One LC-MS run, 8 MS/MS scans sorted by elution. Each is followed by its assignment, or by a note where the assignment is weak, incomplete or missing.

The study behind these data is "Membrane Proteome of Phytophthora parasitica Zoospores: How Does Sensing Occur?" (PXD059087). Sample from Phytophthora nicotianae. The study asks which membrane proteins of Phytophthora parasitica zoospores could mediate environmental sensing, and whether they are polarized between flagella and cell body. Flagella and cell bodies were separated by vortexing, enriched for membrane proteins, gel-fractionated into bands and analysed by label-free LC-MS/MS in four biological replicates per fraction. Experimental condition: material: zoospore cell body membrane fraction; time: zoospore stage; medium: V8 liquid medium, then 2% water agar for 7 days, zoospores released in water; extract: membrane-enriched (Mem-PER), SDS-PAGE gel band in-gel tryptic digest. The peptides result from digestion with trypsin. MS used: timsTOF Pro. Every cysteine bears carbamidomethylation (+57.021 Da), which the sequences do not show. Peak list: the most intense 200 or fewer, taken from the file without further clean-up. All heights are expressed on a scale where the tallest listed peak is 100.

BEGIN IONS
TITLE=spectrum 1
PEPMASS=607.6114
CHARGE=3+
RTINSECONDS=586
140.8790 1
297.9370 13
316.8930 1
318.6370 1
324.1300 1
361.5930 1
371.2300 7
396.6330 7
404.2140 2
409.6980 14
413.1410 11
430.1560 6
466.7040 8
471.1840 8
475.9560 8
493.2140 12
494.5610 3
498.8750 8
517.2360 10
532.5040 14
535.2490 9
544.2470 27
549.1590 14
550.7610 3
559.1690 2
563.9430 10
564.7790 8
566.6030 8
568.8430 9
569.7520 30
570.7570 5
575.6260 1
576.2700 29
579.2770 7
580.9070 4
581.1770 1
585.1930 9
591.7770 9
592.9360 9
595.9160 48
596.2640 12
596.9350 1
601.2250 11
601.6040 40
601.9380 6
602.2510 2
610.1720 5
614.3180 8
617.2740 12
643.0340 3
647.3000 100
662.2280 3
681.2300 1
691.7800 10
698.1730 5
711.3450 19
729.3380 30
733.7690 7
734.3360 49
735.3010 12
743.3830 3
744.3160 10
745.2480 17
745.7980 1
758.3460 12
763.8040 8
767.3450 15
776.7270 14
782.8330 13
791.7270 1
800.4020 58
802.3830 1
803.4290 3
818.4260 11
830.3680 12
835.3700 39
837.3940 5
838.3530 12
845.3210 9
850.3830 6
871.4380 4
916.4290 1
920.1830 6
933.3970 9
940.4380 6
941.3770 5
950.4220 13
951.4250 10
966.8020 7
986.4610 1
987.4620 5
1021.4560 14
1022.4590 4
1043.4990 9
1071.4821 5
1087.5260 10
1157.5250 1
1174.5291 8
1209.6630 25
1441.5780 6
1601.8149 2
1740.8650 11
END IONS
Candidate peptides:
  KLEDGADAADTSAGDDAAK | 0.99
Calculated monoisotopic mass: 1819.8072 Da
Backbone bonds with an ion: 10 of 18
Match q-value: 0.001
Order taken from the database: K1-E3, D4-A6, G14-D15, D16-K19
Labelled peaks:
m/z 647.3000: y7+
m/z 734.3360: y8+
m/z 601.6040: parent-H2O+++
m/z 835.3700: y9+
m/z 729.3380: b7+
m/z 576.2700: y6+
m/z 544.2470: b11++
m/z 711.3450: b7-H2O+
m/z 1021.4560: y11+
m/z 950.4220: y10+
m/z 838.3530: y18-NH3++
m/z 951.4250: y10+ iso1
m/z 933.3970: y10-NH3+
m/z 535.2490: b11-H2O++
m/z 466.7040: y10-H2O++
m/z 1174.5291: b12+
m/z 614.3180: b6+
m/z 371.2300: b3+
m/z 601.9380: parent-H2O+++ iso1
m/z 871.4380: b9+
m/z 1022.4590: y11+ iso1
m/z 404.2140: y4+
m/z 986.4610: b10+
m/z 1157.5250: b12-NH3+

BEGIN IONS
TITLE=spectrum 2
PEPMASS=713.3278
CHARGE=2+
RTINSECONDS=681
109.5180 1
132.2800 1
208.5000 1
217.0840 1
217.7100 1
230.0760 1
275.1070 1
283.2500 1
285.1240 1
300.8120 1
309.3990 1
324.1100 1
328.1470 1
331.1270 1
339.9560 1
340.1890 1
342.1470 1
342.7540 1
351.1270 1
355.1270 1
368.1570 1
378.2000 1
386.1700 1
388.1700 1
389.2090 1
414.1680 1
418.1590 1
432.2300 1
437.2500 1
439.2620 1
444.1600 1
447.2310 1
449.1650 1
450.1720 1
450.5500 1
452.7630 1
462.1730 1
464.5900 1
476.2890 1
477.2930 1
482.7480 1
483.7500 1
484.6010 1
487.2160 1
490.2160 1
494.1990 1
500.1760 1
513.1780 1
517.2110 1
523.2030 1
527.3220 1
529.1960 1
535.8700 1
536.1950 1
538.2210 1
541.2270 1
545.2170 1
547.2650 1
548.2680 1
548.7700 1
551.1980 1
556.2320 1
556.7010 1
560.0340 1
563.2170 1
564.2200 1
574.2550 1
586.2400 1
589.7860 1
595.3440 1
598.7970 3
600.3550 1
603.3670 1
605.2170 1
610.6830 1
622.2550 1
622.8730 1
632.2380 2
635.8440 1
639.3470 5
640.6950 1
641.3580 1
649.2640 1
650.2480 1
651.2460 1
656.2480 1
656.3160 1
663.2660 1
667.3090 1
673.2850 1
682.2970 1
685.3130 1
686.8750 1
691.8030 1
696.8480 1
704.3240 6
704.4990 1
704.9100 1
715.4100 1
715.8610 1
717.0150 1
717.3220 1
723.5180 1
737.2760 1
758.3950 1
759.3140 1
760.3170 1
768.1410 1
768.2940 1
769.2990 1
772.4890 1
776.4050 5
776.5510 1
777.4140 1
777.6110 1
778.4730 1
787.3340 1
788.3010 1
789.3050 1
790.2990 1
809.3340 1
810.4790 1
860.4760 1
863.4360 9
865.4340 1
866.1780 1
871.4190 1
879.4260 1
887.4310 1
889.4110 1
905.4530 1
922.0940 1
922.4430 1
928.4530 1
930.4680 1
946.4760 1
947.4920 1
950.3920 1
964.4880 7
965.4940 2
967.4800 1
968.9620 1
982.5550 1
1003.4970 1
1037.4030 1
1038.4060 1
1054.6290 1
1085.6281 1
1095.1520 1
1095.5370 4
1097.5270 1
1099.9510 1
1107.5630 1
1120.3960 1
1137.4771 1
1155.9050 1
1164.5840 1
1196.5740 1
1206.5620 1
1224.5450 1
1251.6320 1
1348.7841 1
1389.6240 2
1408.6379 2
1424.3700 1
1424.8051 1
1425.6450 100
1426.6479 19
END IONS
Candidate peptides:
  GGDTMTSHYSTLR | 0.99
Calculated monoisotopic mass: 1424.6354 Da
Backbone bonds with an ion: 9 of 12
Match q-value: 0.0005
Order taken from the database: T11-R13
Labelled peaks:
m/z 1425.6450: parent+
m/z 1426.6479: parent+ iso1
m/z 863.4360: y7+
m/z 964.4880: y8+
m/z 704.3240: parent-H2O++
m/z 639.3470: y5+
m/z 776.4050: y6+
m/z 1095.5370: y9+
m/z 598.7970: y10++
m/z 632.2380: b7-H2O+
m/z 965.4940: y8+ iso1
m/z 476.2890: y4+
m/z 950.3920: b9+
m/z 656.3160: y11++
m/z 462.1730: b5+
m/z 946.4760: y8-H2O+
m/z 777.4140: y6+ iso1
m/z 769.2990: b8-H2O+
m/z 482.7480: y8++
m/z 331.1270: b4+
m/z 230.0760: b3+
m/z 1196.5740: y10+
m/z 589.7860: y10-H2O++
m/z 1037.4030: b10+
m/z 758.3950: y6-H2O+
m/z 650.2480: b7+
m/z 545.2170: b6-H2O+
m/z 563.2170: b6+
m/z 432.2300: y7++
m/z 622.2550: a7+
m/z 444.1600: b5-H2O+
m/z 564.2200: b6+ iso1
m/z 1038.4060: b10+ iso1
m/z 651.2460: b7+ iso1
m/z 477.2930: y4+ iso1

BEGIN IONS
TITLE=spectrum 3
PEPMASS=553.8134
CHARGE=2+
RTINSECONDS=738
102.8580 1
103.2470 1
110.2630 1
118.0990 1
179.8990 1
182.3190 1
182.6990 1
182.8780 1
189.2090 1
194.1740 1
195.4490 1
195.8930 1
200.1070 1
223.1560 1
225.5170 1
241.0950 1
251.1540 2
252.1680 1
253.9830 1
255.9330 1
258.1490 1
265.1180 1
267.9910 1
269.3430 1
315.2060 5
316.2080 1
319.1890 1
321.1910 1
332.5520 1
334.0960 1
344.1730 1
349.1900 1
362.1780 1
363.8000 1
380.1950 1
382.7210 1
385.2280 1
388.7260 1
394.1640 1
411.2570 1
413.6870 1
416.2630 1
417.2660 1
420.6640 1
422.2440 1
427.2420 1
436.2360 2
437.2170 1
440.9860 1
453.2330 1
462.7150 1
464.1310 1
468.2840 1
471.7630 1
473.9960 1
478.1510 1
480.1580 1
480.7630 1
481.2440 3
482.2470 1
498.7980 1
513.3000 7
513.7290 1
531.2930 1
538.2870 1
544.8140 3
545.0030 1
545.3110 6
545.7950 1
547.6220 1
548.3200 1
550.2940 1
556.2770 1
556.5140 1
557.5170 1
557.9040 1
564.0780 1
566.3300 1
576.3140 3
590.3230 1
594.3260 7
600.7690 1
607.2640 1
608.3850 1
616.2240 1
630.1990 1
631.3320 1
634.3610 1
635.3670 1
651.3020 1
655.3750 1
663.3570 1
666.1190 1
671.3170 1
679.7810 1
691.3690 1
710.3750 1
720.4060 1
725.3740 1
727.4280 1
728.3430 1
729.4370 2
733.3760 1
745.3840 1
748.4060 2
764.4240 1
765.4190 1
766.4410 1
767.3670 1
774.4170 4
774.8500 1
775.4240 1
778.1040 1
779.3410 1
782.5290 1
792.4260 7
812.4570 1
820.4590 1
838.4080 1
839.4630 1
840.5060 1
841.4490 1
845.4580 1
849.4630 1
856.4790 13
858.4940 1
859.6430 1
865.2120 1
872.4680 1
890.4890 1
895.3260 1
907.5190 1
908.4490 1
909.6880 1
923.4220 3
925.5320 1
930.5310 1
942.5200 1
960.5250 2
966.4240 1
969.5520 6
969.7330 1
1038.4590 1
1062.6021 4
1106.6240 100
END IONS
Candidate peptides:
  HLETLPTPAK | 0.99
Calculated monoisotopic mass: 1105.6132 Da
Backbone bonds with an ion: 8 of 9
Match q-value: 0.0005
Protein match: Alpha-L-glutamate ligase-related protein ATP-grasp domain-containing protein (AM587_10017425, W2LLG0)
Protein's organism: Phytophthora nicotianae
Order taken from the database: P8-A9
Labelled peaks:
m/z 1106.6240: parent+
m/z 856.4790: y8+
m/z 792.4260: b7+
m/z 513.3000: y5+
m/z 594.3260: b5+
m/z 969.5520: y9+
m/z 545.3110: parent-NH3++
m/z 315.2060: y3+
m/z 774.4170: b7-H2O+
m/z 544.8140: parent-H2O++
m/z 576.3140: b5-H2O+
m/z 481.2440: b4+
m/z 960.5250: b9+
m/z 436.2360: b8-H2O++
m/z 251.1540: b2+
m/z 727.4280: y7+
m/z 775.4240: b7-H2O+ iso1
m/z 566.3300: a5+
m/z 380.1950: b3+
m/z 471.7630: b9-H2O++
m/z 480.7630: b9++
m/z 691.3690: b6+
m/z 362.1780: b3-H2O+
m/z 316.2080: y3+ iso1
m/z 608.3850: y6-H2O+
m/z 223.1560: a2+
m/z 482.2470: b4+ iso1
m/z 942.5200: b9-H2O+
m/z 839.4630: y8-NH3+

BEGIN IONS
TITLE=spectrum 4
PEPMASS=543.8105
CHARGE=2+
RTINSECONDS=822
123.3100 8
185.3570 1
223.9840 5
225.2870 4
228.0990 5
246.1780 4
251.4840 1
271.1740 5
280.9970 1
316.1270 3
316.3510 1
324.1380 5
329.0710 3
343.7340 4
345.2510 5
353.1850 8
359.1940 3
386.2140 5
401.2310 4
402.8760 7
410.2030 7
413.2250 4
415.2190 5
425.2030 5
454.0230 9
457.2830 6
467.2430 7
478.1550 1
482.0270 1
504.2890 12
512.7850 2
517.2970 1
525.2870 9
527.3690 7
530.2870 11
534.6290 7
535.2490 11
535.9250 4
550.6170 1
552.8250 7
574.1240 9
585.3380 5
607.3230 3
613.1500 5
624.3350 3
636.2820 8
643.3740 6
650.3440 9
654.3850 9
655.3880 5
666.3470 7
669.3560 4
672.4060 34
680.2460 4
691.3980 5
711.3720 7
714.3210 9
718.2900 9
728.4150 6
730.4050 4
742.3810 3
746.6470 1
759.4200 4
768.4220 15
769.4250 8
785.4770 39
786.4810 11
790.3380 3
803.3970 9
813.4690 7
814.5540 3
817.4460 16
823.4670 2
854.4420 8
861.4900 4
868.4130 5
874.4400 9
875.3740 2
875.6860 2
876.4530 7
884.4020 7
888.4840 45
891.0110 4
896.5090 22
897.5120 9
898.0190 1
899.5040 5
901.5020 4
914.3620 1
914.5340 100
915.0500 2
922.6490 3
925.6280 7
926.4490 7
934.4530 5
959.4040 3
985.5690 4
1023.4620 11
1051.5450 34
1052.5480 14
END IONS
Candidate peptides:
  TAELQAQVVK | 0.95
Calculated monoisotopic mass: 1085.6081 Da
Backbone bonds with an ion: 5 of 9
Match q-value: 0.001
Order taken from the database: E3-L4, Q5-Q7, V9-K10
Labelled peaks:
m/z 914.5340: y8+
m/z 672.4060: y6+
m/z 415.2190: b4+
m/z 345.2510: y3+
m/z 246.1780: y2+
m/z 985.5690: y9+
m/z 742.3810: b7+

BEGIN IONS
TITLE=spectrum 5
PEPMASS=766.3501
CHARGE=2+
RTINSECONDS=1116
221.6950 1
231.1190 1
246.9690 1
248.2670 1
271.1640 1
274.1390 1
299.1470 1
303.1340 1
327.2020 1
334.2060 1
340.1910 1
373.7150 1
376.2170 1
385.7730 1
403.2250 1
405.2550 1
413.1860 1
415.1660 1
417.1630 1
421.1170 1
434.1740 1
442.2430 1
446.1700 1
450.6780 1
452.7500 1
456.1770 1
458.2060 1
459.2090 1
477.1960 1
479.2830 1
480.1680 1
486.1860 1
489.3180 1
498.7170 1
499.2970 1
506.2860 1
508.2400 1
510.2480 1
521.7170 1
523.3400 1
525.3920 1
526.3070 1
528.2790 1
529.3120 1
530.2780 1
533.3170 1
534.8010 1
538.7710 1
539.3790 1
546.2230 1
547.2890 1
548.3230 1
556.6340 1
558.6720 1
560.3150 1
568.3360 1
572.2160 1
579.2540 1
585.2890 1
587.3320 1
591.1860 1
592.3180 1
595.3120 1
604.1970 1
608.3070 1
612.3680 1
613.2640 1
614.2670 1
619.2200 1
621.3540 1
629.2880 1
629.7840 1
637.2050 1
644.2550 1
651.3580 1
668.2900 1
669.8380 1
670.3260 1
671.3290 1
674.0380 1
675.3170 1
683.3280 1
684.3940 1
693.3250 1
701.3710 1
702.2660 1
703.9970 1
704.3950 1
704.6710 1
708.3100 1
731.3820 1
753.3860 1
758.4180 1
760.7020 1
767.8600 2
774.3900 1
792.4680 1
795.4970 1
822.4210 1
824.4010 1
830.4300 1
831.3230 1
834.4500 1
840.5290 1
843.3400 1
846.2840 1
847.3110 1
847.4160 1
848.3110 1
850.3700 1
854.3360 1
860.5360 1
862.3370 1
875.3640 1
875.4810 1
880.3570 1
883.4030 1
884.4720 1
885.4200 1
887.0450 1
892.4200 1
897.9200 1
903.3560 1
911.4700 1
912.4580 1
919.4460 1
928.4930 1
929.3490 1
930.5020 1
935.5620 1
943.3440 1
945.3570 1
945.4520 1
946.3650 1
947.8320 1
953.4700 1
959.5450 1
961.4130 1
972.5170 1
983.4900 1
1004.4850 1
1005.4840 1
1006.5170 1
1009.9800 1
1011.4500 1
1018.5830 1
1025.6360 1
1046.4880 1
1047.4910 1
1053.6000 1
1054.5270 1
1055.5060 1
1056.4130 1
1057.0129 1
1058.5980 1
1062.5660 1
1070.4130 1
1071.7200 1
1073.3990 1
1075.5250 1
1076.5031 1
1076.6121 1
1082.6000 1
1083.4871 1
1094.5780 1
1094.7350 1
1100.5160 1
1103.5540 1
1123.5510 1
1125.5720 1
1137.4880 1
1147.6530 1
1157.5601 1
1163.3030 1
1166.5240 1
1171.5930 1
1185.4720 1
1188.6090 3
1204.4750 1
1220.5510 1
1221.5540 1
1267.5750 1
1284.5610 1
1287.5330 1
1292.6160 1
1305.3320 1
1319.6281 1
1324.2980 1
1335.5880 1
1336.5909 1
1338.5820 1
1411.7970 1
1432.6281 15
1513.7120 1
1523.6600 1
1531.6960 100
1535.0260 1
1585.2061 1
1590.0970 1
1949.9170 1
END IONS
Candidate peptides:
  IPDCTDENPLETK | 0.60
Labelled peaks:
m/z 1531.6960: parent+
m/z 830.4300: y7+
m/z 702.2660: b6+
m/z 587.3320: y5+
m/z 1284.5610: b11+
m/z 1046.4880: y9+
m/z 831.3230: b7+
m/z 945.3570: b8+
m/z 701.3710: y6+
m/z 945.4520: y8+
m/z 1047.4910: y9+ iso1
m/z 1137.4880: b10-H2O+
m/z 946.3650: b8+ iso1

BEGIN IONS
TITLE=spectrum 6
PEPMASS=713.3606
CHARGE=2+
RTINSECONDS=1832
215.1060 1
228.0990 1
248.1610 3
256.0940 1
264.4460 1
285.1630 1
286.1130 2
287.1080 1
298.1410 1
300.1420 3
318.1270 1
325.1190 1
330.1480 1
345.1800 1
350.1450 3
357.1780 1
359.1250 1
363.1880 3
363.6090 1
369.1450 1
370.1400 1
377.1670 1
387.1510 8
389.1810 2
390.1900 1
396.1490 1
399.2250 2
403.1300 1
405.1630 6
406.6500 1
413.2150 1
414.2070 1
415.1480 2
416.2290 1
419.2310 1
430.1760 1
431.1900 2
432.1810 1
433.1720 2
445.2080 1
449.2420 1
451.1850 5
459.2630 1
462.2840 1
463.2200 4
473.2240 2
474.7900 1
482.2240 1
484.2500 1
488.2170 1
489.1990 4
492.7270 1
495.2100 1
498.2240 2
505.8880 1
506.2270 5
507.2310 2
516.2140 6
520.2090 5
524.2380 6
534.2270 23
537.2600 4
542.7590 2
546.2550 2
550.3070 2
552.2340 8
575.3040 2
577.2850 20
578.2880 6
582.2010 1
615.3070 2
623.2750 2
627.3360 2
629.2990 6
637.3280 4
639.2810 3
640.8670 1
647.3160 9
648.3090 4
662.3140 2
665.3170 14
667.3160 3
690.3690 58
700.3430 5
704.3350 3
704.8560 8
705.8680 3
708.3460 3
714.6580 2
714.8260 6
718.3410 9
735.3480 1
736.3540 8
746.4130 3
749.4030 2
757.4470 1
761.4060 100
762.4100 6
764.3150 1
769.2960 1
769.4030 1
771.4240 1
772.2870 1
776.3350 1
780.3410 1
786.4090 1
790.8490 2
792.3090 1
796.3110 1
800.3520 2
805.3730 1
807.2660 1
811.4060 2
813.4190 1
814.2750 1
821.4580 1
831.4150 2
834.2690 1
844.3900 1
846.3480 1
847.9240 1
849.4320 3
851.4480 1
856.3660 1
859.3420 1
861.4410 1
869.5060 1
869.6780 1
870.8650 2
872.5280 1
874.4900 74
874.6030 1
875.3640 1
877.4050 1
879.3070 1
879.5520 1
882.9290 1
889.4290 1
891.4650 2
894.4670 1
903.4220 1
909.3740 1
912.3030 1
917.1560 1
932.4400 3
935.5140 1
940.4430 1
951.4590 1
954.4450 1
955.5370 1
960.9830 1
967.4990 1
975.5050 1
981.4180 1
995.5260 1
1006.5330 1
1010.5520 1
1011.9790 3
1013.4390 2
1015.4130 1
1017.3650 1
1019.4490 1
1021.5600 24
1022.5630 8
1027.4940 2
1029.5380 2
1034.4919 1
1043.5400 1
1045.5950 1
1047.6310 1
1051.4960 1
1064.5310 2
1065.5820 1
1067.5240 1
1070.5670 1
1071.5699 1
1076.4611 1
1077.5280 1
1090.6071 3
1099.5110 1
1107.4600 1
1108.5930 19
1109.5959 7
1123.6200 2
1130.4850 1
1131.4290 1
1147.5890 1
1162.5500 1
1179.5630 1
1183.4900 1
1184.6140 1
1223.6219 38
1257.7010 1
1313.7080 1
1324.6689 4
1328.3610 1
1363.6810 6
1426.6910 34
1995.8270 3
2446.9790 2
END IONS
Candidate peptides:
  TTDSFIAIDVDTK | 0.99
Calculated monoisotopic mass: 1424.7035 Da
Backbone bonds with an ion: 10 of 12
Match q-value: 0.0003
Order taken from the database: D9-V10, T12-K13
Labelled peaks:
m/z 761.4060: y7+
m/z 874.4900: y8+
m/z 690.3690: y6+
m/z 1223.6219: y11+
m/z 1021.5600: y9+
m/z 534.2270: b5-H2O+
m/z 577.2850: y5+
m/z 1108.5930: y10+
m/z 665.3170: b6+
m/z 718.3410: b7-H2O+
m/z 736.3540: b7+
m/z 552.2340: b5+
m/z 1022.5630: y9+ iso1
m/z 387.1510: b4-H2O+
m/z 1109.5959: y10+ iso1
m/z 405.1630: b4+
m/z 578.2880: y5+ iso1
m/z 762.4100: y7+ iso1
m/z 524.2380: a5+
m/z 451.1850: internal TDSF
m/z 463.2200: internal DSFI
m/z 1324.6689: y12+
m/z 363.1880: y3+
m/z 849.4320: b8+
m/z 248.1610: y2+
m/z 399.2250: internal AIDV
m/z 345.1800: y3-H2O+
m/z 318.1270: b3+
m/z 377.1670: a4+
m/z 419.2310: internal SFIA

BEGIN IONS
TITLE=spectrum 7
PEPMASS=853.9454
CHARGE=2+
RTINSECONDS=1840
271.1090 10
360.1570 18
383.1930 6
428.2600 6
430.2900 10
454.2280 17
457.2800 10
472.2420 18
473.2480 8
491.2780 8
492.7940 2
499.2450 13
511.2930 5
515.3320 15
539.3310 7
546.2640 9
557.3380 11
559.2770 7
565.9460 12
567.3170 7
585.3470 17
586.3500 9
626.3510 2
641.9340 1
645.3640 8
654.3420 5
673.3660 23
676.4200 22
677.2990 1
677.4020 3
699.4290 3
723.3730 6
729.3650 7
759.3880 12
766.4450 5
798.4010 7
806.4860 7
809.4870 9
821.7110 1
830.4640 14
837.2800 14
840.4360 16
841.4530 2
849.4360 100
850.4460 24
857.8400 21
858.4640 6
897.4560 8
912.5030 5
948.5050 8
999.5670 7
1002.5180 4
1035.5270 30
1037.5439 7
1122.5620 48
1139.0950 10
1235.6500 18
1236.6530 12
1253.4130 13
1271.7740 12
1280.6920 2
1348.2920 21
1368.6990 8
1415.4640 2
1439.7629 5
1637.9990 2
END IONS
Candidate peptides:
  SALEALSSVGSVDVSSAK | 0.90
Calculated monoisotopic mass: 1705.8734 Da
Backbone bonds with an ion: 7 of 17
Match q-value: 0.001
Order taken from the database: S1-A5, G10-S11, V12-D13, V14-K18
Labelled peaks:
m/z 849.4360: y9+
m/z 1122.5620: y12+
m/z 1035.5270: y11+
m/z 850.4460: y9+ iso1
m/z 1235.6500: y13+
m/z 472.2420: b5+
m/z 454.2280: b5-H2O+
m/z 840.4360: b9-H2O+
m/z 830.4640: a9+
m/z 759.3880: b8+
m/z 1236.6530: y13+ iso1
m/z 473.2480: b5+ iso1
m/z 948.5050: y10+
m/z 897.4560: b10-H2O+
m/z 491.2780: y5+
m/z 567.3170: b6-H2O+
m/z 858.4640: b9+
m/z 383.1930: b4-H2O+
m/z 654.3420: b7-H2O+
m/z 1002.5180: b11+

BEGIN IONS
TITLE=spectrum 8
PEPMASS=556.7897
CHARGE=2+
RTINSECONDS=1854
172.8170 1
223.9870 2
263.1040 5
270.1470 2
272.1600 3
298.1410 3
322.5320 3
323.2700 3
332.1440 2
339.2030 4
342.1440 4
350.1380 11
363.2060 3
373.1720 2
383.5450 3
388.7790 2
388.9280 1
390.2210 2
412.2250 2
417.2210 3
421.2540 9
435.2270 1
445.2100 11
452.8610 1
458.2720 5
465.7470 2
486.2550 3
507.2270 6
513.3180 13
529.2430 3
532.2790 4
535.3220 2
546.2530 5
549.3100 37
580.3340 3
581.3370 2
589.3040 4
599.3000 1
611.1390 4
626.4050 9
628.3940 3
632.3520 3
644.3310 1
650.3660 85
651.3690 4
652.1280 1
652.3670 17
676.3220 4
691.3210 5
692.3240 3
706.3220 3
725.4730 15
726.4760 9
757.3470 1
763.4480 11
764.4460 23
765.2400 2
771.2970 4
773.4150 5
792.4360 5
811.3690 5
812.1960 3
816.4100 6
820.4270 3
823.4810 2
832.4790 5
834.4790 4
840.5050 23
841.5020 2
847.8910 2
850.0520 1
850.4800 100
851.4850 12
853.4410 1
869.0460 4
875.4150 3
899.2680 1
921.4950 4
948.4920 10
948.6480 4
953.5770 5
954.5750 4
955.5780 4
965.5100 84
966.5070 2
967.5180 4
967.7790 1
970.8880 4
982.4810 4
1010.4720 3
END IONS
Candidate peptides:
  FDSLTQVFR | 0.99
Calculated monoisotopic mass: 1111.5662 Da
Backbone bonds with an ion: 6 of 8
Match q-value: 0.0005
Order taken from the database: V7-R9
Labelled peaks:
m/z 850.4800: y7+
m/z 650.3660: y5+
m/z 965.5100: y8+
m/z 549.3100: y4+
m/z 851.4850: y7+ iso1
m/z 763.4480: y6+
m/z 350.1380: b3+
m/z 445.2100: b4-H2O+
m/z 948.4920: y8-NH3+
m/z 421.2540: y3+
m/z 832.4790: y7-H2O+
m/z 263.1040: b2+
m/z 546.2530: b5-H2O+
m/z 651.3690: y5+ iso1
m/z 632.3520: y5-H2O+
m/z 966.5070: y8+ iso1
Probably co-isolated: SALDVLPLQR (2+, m/z 556.32): b3+ 272.1600, b5+ 486.2550, y4+ 513.3180, y5+ 626.4050, y6+ 725.4730, y8+ 953.5770